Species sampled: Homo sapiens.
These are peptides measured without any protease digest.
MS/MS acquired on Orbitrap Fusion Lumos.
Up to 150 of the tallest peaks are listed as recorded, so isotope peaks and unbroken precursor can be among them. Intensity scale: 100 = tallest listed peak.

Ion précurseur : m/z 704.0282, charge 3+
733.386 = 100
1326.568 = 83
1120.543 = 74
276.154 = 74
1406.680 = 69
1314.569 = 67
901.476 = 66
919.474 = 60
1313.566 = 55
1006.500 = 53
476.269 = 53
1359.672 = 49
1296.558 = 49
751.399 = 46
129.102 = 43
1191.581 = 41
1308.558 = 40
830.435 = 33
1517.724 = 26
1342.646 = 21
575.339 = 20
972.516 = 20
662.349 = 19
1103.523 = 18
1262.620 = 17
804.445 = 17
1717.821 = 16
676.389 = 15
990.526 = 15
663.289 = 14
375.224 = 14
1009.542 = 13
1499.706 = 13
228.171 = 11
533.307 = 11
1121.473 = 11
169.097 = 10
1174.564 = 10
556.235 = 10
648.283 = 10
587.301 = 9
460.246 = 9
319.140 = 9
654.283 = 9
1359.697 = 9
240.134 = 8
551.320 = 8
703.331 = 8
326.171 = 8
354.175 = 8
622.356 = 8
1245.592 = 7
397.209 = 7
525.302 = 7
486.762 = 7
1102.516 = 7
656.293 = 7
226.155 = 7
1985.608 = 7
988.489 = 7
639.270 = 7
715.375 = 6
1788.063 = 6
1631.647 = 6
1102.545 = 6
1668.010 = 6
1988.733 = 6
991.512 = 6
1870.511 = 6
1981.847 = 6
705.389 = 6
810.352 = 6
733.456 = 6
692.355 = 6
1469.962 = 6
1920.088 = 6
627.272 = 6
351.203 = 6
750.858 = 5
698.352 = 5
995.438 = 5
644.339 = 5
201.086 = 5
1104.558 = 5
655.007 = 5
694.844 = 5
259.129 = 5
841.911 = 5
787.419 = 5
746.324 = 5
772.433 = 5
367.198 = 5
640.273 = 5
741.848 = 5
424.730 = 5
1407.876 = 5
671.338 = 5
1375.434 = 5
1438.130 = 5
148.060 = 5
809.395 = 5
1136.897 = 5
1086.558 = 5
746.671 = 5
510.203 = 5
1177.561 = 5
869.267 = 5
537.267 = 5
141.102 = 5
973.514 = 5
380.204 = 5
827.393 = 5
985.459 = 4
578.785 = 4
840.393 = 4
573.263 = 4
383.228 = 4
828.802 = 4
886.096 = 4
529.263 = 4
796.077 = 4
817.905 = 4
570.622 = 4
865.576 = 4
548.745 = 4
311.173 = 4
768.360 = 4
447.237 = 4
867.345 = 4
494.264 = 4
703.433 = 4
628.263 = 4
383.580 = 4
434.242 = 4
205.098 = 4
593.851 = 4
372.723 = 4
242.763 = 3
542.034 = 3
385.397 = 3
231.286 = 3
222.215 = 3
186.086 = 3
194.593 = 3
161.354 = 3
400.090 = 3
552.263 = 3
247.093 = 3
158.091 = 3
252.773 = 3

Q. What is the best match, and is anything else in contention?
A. EPKPVEAPAANSDQTVTVKE - near certain, 99%

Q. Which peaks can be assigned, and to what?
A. y1 148.06, AN-CO internal 158.09, b3-H2O++ 169.10, AN internal 186.09, EA internal 201.09, PK internal 226.16, VK internal 228.17, APA internal 240.13, y2-NH3 259.13, y2 276.15, APAA internal 311.17, PVE internal 326.17, PAAN internal 354.18, b7-H2O++ 367.20, y3 375.22, PVEA internal 397.21, b8++ 424.73, b4-H2O 434.24, b9++ 460.25, y4 476.27, b10-H2O++ 486.76, b5-H2O 533.31, b5 551.32, y10-NH3++ 552.26, PAANSD internal 556.24, y5 575.34, b12-H2O++ 587.30, PKPVEA internal 622.36, b6-H2O 662.35, y13-H2O++ 671.34, y6 676.39, prec-NH3+++ 698.35, b7-H2O 733.39, b7 751.40, b15++ 768.36, y7-NH3 787.42, y7 804.45, b16-NH3++ 809.40, b16++ 817.91, b8-H2O 830.44, b9-H2O 901.48, b9 919.47, b10-H2O 972.52, b10-H2O M+1 973.51, y9-H2O 988.49, b10 990.53, y9 1006.50, b11-H2O 1086.56, y10-H2O 1102.55, y10-NH3 1103.52, b11 1104.56, y10 1120.54, b12-NH3 1174.56, b12 1191.58, y12-NH3 1245.59, y12 1262.62, y13-NH3 1342.65, y13 1359.67, b15-H2O 1517.72, b17-H2O 1717.82

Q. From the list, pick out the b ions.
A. b5, b7, b8, b9, b10, b11, b12, b15 and b16.

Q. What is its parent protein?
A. Brain acid soluble protein 1 (BASP1, P80723), residues 208 to 227.